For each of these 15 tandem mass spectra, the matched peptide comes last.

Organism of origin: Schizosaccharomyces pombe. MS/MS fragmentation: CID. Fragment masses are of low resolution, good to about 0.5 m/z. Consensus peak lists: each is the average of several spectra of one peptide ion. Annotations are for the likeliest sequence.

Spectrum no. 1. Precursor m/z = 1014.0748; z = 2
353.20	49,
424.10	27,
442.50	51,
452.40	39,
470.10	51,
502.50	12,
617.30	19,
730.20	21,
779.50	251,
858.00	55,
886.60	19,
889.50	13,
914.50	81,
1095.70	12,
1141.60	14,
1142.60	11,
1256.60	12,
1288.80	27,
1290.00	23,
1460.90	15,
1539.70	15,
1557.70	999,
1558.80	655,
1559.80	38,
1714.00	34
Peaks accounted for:
ion	m/z
y5	617.30
y6 +L	730.20
y8 +AL	914.50
y11 +FNL	1288.80
y14 +PGD	1557.70
y14++	779.50
y16 +GV	1714.00
b5	470.10
y14-H2O	1539.70
b4-H2O	353.20
b5-H2O	452.40
a5	442.50
y11 isotope	1290.00
y14 isotope	1558.80
Best match: SILGVPGDFNLALLDLIEK
Assignment confidence: confident, 99%
PTMs: none; Molecular formula: C94H155N21O28; Theoretical neutral mass: 2026.1350 Da; Backbone bonds with an ion: 6 of 18

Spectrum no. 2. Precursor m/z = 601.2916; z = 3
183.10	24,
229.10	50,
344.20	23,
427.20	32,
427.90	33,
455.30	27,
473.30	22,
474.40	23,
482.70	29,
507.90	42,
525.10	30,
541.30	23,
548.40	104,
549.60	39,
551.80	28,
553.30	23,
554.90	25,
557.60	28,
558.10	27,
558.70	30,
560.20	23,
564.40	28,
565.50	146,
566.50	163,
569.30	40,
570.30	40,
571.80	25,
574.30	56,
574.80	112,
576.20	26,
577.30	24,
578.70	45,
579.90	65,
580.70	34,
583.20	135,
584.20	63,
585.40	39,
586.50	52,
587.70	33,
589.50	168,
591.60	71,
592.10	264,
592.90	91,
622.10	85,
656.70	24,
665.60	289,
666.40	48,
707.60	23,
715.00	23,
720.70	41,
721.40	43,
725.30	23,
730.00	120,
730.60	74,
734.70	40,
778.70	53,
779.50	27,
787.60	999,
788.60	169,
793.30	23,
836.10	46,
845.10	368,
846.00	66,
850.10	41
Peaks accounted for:
ion	m/z
y4	474.40
y5 +D	589.50
y9++	548.40
y10++ +F	622.10
y11++ +S	665.60
y12++ +E	730.00
y13++ +D	787.60
y14++ +D	845.10
b2 +LD	229.10
b3 +D	344.20
b4 +E	473.30
b5 +S	560.20
Best match: LDDESFLQHQDVVEK
Assignment confidence: confident, 99%
PTMs: none; Molecular formula: C78H120N20O29; Theoretical neutral mass: 1800.8530 Da; Backbone bonds with an ion: 8 of 14

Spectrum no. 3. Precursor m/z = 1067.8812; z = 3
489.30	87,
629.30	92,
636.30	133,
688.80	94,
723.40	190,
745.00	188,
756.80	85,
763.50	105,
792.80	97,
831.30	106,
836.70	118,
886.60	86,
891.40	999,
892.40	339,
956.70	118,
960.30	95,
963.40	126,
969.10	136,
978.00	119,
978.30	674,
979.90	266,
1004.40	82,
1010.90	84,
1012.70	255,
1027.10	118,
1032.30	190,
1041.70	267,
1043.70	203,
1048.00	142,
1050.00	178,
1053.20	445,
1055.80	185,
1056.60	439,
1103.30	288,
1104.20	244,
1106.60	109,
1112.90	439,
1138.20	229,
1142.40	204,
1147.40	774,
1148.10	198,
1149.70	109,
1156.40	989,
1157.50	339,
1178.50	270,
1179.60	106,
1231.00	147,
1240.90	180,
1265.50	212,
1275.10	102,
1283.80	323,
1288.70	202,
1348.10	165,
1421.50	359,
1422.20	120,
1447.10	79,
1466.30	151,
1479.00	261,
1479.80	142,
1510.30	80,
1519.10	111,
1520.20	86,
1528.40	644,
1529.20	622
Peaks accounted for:
ion	m/z
y4	489.30
y5 +F	636.30
y6 +S	723.40
y8 +PA	891.40
y9 +S	978.30
y11 +VT	1178.50
y12 +S	1265.50
b9	1056.60
b16++	969.10
b17++ +S	1012.70
b19++ +VT	1112.90
b20++ +S	1156.40
b23++ +PAS	1283.80
b25++ +FE	1421.50
b27++ +NV	1528.40
b15-H2O++	886.60
b18-H2O++	1053.20
b22-H2O++	1231.00
b24-H2O++	1348.10
y8 isotope	892.40
y11 isotope	1179.60
Best match: LRPLSYPQTDVFLVC(+57.02)FSVTSPASFENVK
Assignment confidence: fairly confident, 90%
PTMs: carbamidomethylation on C15; Molecular formula: C147H225N35O43S; Theoretical neutral mass: 3200.6216 Da; Backbone bonds with an ion: 10 of 27

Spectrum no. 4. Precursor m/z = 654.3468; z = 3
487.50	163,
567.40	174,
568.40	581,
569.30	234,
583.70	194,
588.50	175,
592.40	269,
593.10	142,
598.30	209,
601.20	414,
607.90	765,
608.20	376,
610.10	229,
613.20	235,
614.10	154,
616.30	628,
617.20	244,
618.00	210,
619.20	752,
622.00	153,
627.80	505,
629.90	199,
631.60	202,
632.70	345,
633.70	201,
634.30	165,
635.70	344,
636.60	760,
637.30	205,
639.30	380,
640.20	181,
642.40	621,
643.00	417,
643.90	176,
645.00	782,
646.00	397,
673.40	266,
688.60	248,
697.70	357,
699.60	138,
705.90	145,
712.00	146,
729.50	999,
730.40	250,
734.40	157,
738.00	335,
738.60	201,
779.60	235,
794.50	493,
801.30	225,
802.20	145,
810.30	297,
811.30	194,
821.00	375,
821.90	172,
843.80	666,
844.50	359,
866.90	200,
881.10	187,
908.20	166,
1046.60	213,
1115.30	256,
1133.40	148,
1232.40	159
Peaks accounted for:
ion	m/z
y4	487.50
y5 +E	616.30
y6 +I	729.50
y12++	697.70
y15++ +LLI	866.90
b5	568.40
b9	1046.60
b10 +S	1133.40
b10++	567.40
b12++ +VI	673.40
b13++ +E	738.00
b14++ +I	794.50
b15++ +V	843.80
b16++ +Q	908.20
y5-H2O	598.30
b11-H2O++	607.90
b5 isotope	569.30
y5 isotope	617.20
y6 isotope	730.40
Best match: NNLLISM(+15.99)DESVIEIVQK
Assignment confidence: confident, 99%
PTMs: oxidation on M7; Molecular formula: C84H145N21O30S; Theoretical neutral mass: 1960.0187 Da; Backbone bonds with an ion: 10 of 16

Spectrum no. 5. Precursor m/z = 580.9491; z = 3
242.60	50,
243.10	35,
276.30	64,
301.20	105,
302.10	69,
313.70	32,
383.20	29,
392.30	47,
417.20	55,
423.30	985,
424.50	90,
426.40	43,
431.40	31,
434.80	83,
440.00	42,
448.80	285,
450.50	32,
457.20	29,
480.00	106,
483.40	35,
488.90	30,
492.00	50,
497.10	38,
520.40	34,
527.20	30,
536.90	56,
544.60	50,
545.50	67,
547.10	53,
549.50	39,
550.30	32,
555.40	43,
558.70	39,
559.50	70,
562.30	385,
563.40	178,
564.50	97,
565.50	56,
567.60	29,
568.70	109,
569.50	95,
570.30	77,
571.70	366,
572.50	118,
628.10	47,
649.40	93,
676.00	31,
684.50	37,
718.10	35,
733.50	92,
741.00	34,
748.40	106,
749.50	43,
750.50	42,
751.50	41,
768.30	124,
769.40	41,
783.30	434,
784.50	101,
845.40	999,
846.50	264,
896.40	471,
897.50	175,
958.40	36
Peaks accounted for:
ion	m/z
y4	520.40
y5 +E	649.40
y6 +V	748.40
y7 +P	845.40
y7++	423.30
y8 +L	958.40
y8++	480.00
b6	783.30
b7 +L	896.40
b7++	448.80
b11++	676.00
y12++ or b12++	733.50
y6 isotope	749.50
y7 isotope	846.50
b7 isotope	897.50
Best match: KFYESQLPVEEDEK
Assignment confidence: confident, 99%
PTMs: none; Molecular formula: C78H117N17O28; Theoretical neutral mass: 1739.8254 Da; Backbone bonds with an ion: 6 of 13

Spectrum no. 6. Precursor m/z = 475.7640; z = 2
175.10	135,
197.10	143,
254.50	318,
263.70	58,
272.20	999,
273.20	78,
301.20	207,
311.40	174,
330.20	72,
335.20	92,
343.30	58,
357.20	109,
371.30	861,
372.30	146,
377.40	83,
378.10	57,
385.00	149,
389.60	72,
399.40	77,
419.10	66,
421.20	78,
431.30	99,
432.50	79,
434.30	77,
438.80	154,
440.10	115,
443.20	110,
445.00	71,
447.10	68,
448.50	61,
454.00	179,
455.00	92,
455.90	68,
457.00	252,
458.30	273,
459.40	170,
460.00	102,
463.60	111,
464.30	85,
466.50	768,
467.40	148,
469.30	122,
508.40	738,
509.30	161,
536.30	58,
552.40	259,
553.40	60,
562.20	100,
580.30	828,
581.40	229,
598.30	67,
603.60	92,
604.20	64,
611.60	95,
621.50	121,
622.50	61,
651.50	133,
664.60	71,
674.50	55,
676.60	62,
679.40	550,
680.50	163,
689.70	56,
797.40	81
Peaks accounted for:
ion	m/z
y1 +R	175.10
y2 +P	272.20
y3 +V	371.30
y4 +H	508.40
y4++	254.50
y5 +L	621.50
y5++	311.40
y6++ +F	385.00
b3 +Q(-17.03)AF	330.20
b4 +L	443.20
b5 +H	580.30
b6 +V	679.40
p-H2O++	466.50
y3 isotope	372.30
y4 isotope	509.30
b5 isotope	581.40
y5 isotope	622.50
b6 isotope	680.50
Best match: Q(-17.03)AFLHVPR
Assignment confidence: confident, 99%
PTMs: cyclisation to pyroglutamate on Q1; Molecular formula: C45H67N13O10; Theoretical neutral mass: 949.5134 Da; Backbone bonds with an ion: 6 of 7

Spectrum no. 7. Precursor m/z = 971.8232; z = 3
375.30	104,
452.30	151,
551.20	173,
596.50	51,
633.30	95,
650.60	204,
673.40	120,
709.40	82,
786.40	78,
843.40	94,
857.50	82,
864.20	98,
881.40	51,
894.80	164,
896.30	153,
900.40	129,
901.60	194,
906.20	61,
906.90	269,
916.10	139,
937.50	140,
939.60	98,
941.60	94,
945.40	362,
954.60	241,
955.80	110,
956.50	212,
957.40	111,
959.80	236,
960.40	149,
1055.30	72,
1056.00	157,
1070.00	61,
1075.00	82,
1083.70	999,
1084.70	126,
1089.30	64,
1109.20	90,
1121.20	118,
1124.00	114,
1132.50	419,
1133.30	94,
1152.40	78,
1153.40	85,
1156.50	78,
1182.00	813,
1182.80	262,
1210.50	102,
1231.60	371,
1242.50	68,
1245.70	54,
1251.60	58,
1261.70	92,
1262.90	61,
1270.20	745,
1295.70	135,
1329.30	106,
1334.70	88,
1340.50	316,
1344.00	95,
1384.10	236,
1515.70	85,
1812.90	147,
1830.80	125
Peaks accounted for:
ion	m/z
y3 +EVK	375.30
y6 +NAL	673.40
y7 +L	786.40
y10 +PSI	1083.70
y16++	857.50
y19++ +C(+57.02)QF	1075.00
y20++ +D	1132.50
y21++ +V	1182.00
y22++ +V	1231.60
y24++ +GA	1295.70
b5	452.30
b6 +V	551.20
b7 +V	650.60
b14	1515.70
b17 +DSL	1830.80
b17++	916.10
b21++	1121.20
b24++ +NAL	1270.20
b25++ +E	1334.70
b26++ +V	1384.10
y8-H2O	881.40
b17-H2O	1812.90
b17-H2O++	906.90
y10 isotope	1084.70
Best match: Q(-17.03)VIGAVVDC(+57.02)QFEDADSLPSILNALEVK
Assignment confidence: fairly confident, 90%
PTMs: cyclisation to pyroglutamate on Q1 and carbamidomethylation on C9; Molecular formula: C128H205N31O44S; Theoretical neutral mass: 2912.4477 Da; Backbone bonds with an ion: 13 of 26

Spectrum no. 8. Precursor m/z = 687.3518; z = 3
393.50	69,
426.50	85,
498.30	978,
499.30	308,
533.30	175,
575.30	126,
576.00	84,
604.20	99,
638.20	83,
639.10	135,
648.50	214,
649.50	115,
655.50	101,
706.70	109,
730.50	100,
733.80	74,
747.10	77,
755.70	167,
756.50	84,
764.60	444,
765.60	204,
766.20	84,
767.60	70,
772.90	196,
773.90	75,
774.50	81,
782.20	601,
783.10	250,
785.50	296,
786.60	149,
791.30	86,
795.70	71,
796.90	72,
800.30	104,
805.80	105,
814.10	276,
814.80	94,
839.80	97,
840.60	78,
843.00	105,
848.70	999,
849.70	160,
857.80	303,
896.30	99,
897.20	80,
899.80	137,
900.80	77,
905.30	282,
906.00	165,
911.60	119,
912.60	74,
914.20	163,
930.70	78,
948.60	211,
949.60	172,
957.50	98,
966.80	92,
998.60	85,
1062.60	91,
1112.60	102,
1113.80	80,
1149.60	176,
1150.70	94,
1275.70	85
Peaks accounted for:
ion	m/z
y5	533.30
y6 +D	648.50
y7 +H	785.50
y7++	393.50
y8 +Y	948.60
y9 +N	1062.60
y10 +S	1149.60
y10++	575.30
y13++ +STQ	733.80
y14++ +P	782.20
y15++ +D	839.80
y16++ +L	896.30
b4	498.30
b8	911.60
b9 +S	998.60
b10 +N	1112.60
b11 +Y	1275.70
b13++ +HD	764.60
b14++ +V	814.10
b15++ +S	857.80
b16++ +I	914.20
b17++ +S	957.50
y7-H2O	767.60
y8-H2O	930.70
b15-H2O++	848.70
b4 isotope	499.30
y6 isotope	649.50
y7 isotope	786.60
b8 isotope	912.60
y10 isotope	1150.70
Best match: LRLDPSTQSNYHDVSISK
Assignment confidence: confident, 99%
PTMs: none; Molecular formula: C88H142N26O31; Theoretical neutral mass: 2059.0334 Da; Backbone bonds with an ion: 14 of 17

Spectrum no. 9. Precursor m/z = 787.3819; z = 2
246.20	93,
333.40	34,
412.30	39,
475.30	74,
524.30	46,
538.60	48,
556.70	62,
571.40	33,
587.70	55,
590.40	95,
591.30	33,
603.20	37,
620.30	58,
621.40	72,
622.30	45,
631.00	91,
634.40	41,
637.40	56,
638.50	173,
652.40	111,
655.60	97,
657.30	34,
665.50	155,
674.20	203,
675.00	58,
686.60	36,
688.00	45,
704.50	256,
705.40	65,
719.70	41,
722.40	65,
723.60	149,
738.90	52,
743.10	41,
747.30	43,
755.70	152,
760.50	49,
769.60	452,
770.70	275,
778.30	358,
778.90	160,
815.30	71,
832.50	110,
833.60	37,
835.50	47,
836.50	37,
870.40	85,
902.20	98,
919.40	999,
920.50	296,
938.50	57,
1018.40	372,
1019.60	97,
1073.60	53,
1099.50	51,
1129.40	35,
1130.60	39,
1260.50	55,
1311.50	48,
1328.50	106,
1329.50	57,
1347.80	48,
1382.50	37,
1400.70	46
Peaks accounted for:
ion	m/z
y2 +AR	246.20
y4 +ND	475.30
y5 +D	590.40
y6 +N	704.50
y7 +Q	832.50
y8 +S	919.40
y9 +V	1018.40
y11 +NQ	1260.50
y11++	631.00
y12 +S	1347.80
y12++	674.20
b6	655.60
b8 +SQ	870.40
b10 +ND	1099.50
b12 +ND	1328.50
y7-NH3	815.30
y12-H2O++	665.50
b6-H2O	637.40
b6-NH3	638.50
b12-NH3	1311.50
p-H2O++	778.30
y5 isotope	591.30
y6 isotope	705.40
y7 isotope	833.60
y8 isotope	920.50
y9 isotope	1019.60
Best match: LLSNQVSQNDNDAR
Assignment confidence: confident, 99%
PTMs: none; Molecular formula: C62H104N22O26; Theoretical neutral mass: 1572.7492 Da; Backbone bonds with an ion: 9 of 13

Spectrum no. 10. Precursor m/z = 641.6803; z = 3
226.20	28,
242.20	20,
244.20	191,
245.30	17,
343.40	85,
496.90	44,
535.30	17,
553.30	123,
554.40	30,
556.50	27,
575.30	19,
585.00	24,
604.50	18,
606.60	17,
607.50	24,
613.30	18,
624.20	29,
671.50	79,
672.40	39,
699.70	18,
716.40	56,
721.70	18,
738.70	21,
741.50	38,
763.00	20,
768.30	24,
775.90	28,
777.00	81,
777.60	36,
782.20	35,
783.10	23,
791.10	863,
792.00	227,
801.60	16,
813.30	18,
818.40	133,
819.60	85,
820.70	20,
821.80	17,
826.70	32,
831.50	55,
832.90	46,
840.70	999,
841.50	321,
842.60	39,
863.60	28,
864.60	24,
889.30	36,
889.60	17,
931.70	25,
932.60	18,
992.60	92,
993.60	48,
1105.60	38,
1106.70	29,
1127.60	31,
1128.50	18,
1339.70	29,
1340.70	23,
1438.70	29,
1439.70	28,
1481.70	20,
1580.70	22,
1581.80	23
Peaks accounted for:
ion	m/z
y2 +PK	244.20
y3 +V	343.40
y5 +NV	556.50
y6 +D	671.50
y7 +F	818.40
y8 +L	931.70
b2 +IQ	242.20
b6	716.40
b7 +F	863.60
b8 +E	992.60
b8++	496.90
b9 +L	1105.60
b12 +FDN	1481.70
b12++	741.50
b13 +V	1580.70
b13++	791.10
b14++ +V	840.70
b15++ +P	889.30
y2-H2O	226.20
b14-H2O++	831.50
b5 or b9++	553.30
y6 isotope	672.40
y7 isotope	819.60
y8 isotope	932.60
b8 isotope	993.60
b9 isotope	1106.70
b13 isotope	1581.80
Best match: IQPTIYFELFDNVVPK
Assignment confidence: confident, 99%
PTMs: none; Molecular formula: C93H139N19O25; Theoretical neutral mass: 1922.0190 Da; Backbone bonds with an ion: 11 of 15

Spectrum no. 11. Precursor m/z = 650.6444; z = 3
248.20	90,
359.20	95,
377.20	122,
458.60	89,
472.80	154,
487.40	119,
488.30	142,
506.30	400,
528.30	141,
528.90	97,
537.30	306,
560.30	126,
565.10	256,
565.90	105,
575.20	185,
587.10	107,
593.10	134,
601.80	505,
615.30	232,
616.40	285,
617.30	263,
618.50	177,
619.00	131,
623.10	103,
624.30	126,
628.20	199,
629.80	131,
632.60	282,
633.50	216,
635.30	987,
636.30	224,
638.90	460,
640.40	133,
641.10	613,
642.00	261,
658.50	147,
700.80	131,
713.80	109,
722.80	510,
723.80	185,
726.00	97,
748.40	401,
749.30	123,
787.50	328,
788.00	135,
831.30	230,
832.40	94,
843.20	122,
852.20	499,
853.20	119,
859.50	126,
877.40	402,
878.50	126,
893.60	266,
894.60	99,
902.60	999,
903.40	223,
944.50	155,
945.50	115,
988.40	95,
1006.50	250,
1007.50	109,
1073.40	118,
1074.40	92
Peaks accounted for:
ion	m/z
y2 +TK	248.20
y3 +E	377.20
y4 +E	506.30
y5 +E	635.30
y6 +L	748.40
y7 +E	877.40
y8 +E	1006.50
y9++ +L	560.30
y10++ +Q	624.30
b5	487.40
b6 +E	616.40
b9 +SQL	944.50
b9++	472.80
b10++ +E	537.30
b11++ +E	601.80
b12++ +L	658.50
b13++ +E	722.80
b14++ +E	787.50
b15++ +E	852.20
b16++ +T	902.60
y3-H2O	359.20
y4-H2O	488.30
b10-H2O++	528.30
b16-H2O++	893.60
y5 isotope	636.30
y6 isotope	749.30
y7 isotope	878.50
b9 isotope	945.50
y8 isotope	1007.50
Best match: KSEAAESQLEELEEETK
Assignment confidence: confident, 99%
PTMs: none; Molecular formula: C80H132N20O36; Theoretical neutral mass: 1948.9113 Da; Backbone bonds with an ion: 12 of 16

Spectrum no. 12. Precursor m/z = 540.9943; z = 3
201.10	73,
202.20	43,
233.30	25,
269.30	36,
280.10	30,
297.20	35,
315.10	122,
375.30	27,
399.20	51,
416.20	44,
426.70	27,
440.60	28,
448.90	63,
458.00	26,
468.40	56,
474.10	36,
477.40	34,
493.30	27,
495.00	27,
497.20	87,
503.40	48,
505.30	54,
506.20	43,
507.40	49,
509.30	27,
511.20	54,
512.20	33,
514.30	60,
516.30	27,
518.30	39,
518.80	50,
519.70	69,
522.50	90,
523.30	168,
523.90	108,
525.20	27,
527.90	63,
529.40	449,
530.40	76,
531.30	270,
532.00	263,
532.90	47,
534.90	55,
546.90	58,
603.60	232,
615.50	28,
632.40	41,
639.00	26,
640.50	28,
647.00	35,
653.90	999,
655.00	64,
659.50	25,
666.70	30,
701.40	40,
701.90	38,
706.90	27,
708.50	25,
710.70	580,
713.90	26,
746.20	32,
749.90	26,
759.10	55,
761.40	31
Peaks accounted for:
ion	m/z
y11++	603.60
y12++ +T	653.90
y13++ +L	710.70
b3 +NSL	315.10
b4 +T	416.20
b5 +L	529.40
y14-H2O+++	497.20
b10-H2O++	523.30
b5 isotope	530.40
Best match: NSLTLPVPIKPSINK
Assignment confidence: fairly confident, 90%
PTMs: none; Molecular formula: C74H129N19O21; Theoretical neutral mass: 1619.9610 Da; Backbone bonds with an ion: 4 of 14

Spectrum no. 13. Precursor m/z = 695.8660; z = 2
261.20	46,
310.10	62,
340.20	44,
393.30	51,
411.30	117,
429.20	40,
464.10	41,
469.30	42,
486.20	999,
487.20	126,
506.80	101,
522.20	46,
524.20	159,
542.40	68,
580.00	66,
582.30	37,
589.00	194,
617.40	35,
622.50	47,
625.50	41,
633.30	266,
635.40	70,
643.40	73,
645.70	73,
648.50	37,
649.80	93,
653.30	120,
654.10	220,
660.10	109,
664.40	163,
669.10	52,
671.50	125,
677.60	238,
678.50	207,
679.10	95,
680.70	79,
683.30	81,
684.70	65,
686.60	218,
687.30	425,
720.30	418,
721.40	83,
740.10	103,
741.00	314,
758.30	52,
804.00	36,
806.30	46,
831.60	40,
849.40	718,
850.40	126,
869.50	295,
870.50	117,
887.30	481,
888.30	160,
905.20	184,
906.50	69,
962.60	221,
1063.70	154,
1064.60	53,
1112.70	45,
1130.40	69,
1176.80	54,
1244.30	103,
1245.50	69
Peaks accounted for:
ion	m/z
y2 +NK	261.20
y4 +PQ	486.20
y5 +M(+15.99)	633.30
y6 +S	720.30
y7 +E	849.40
y8 +I	962.60
y9 +T	1063.70
y10 +L	1176.80
y10++	589.00
b4	429.20
b5 +I	542.40
b6 +E	671.50
b7 +S	758.30
b10 +M(+15.99)PQ	1130.40
y4-NH3	469.30
b3-H2O	310.10
b4-H2O	411.30
b5-H2O	524.20
b6-H2O	653.30
b10-H2O	1112.70
a6	643.40
p-H2O++	687.30
y4 isotope	487.20
y6 isotope	721.40
y7 isotope	850.40
y9 isotope	1064.60
Best match: ITLTIESM(+15.99)PQNK
Assignment confidence: confident, 99%
PTMs: oxidation on M8; Molecular formula: C59H103N15O21S; Theoretical neutral mass: 1389.7174 Da; Backbone bonds with an ion: 8 of 11

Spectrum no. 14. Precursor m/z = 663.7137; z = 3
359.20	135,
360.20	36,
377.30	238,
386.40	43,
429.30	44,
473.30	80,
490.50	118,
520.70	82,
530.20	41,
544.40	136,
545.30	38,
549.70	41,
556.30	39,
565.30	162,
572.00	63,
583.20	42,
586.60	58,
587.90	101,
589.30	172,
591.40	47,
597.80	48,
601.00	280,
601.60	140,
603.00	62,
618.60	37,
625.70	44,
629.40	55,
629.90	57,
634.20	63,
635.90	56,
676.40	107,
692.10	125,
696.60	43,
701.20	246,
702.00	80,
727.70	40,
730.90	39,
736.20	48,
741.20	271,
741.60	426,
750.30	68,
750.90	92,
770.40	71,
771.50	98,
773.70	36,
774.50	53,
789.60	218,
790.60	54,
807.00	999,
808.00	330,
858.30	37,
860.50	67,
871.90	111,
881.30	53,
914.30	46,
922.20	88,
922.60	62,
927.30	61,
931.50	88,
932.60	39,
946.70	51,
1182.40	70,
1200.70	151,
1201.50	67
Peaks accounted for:
ion	m/z
y3 +ETK	377.30
y4 +L	490.50
y5 +V	589.30
y6 +S	676.40
y7 +I	789.60
y8 +A	860.50
y9 +A	931.50
b5	544.40
b12++	565.30
b13 +A	1200.70
b13++	601.00
b15++ +IS	701.20
b17++ +VL	807.00
b18++ +E	871.90
b19++ +T	922.20
y3-H2O	359.20
y7-H2O	771.50
b15-H2O++	692.10
b16-H2O++	741.60
b4 or b10++	473.30
b5 isotope	545.30
y7 isotope	790.60
y9 isotope	932.60
b13 isotope	1201.50
Best match: LPYVALGSGSLAAISVLETK
Assignment confidence: confident, 99%
PTMs: none; Molecular formula: C91H153N21O28; Theoretical neutral mass: 1988.1194 Da; Backbone bonds with an ion: 10 of 19

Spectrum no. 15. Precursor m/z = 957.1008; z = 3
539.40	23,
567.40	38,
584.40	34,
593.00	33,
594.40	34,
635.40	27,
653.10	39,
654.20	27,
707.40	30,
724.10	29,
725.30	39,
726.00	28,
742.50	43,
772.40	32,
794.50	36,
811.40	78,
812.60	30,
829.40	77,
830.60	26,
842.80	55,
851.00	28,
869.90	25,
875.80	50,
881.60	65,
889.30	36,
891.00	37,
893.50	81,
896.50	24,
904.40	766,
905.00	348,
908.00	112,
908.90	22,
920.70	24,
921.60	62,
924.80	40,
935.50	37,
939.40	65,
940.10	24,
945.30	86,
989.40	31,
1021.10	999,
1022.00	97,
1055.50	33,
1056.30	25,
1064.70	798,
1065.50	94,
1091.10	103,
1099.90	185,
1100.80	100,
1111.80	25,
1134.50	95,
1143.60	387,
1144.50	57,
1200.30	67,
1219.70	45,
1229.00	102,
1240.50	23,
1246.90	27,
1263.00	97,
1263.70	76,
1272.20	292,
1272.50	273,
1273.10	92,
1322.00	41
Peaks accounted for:
ion	m/z
y7	889.30
y14++	851.00
y15++ +N	908.00
y17++ +PE	1021.10
y18++ +S	1064.70
y19++ +A	1099.90
y20++ +S	1143.60
y22++ +GL	1229.00
y23++ +S	1272.20
b6	584.40
b8 +SA	742.50
b9 +S	829.40
b11 +PE	1055.50
y19-H2O++	1091.10
y20-H2O++	1134.50
y23-H2O++	1263.00
b9-H2O	811.40
b9-H2O isotope	812.60
b9 isotope	830.60
b11 isotope	1056.30
Best match: NLVSGLSASPENPYM(+15.99)FASVSHDNTC(+57.02)R
Assignment confidence: fairly confident, 90%
PTMs: oxidation on M15 and carbamidomethylation on C25; Molecular formula: C120H185N35O43S2; Theoretical neutral mass: 2868.2807 Da; Backbone bonds with an ion: 9 of 25